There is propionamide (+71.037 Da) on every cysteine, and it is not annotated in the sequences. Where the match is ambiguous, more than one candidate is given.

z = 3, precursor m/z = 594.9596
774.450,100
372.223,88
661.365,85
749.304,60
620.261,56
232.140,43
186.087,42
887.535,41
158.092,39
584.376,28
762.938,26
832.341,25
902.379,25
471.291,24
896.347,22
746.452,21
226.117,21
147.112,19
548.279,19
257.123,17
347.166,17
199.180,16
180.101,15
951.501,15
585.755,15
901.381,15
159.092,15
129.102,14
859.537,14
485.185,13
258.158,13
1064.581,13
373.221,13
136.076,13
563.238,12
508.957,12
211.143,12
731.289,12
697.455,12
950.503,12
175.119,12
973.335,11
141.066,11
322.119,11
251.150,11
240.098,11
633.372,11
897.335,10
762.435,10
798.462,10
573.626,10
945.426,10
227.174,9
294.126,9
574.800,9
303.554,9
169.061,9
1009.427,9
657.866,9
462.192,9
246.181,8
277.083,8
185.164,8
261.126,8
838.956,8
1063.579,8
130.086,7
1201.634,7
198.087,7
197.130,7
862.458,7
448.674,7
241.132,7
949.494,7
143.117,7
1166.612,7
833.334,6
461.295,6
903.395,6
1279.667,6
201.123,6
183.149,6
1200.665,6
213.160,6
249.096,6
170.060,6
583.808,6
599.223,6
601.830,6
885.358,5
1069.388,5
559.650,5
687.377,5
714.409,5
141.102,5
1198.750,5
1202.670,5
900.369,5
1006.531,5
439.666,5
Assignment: RDYLLLLM(ox)EGTDDGR
Match probability: 99%
Chemical formula: C75H123N21O27S | Calculated monoisotopic mass: 1781.8618 Da | Backbone bonds with an ion: 11 of 14 | Protein match: Adipocyte plasma membrane-associated protein (APMAP, Q3T0E5) | Order not fixed by the main ion series: R1-L4
Assigned peaks: b6 = 774.45; b5 = 661.37; y7 = 749.30; y6 = 620.26; y2 = 232.14; b7 = 887.54; y1-NH3 = 158.09; y8-CH4SO = 832.34; y8 = 896.35; a6 = 746.45; b4 = 548.28; y3 = 347.17; a7 = 859.54; imm. Y = 136.08; y5 = 563.24; y7-H2O = 731.29; y1 = 175.12; a5 = 633.37; p-CH4SO+++ = 573.63; y9-CH4SO = 945.43; y9 = 1009.43; y4 = 462.19; y8++ = 448.67; y8-H2O++ = 439.67

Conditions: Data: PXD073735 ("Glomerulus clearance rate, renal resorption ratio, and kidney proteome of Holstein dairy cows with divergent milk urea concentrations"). Material from Bos taurus was analysed. Sample conditions: strain: German Holstein; material: kidney cortex and medulla; medium: total mixed ration, 15% crude protein. Proteolytic enzyme: trypsin. For these measurements the instrument was Q Exactive HF.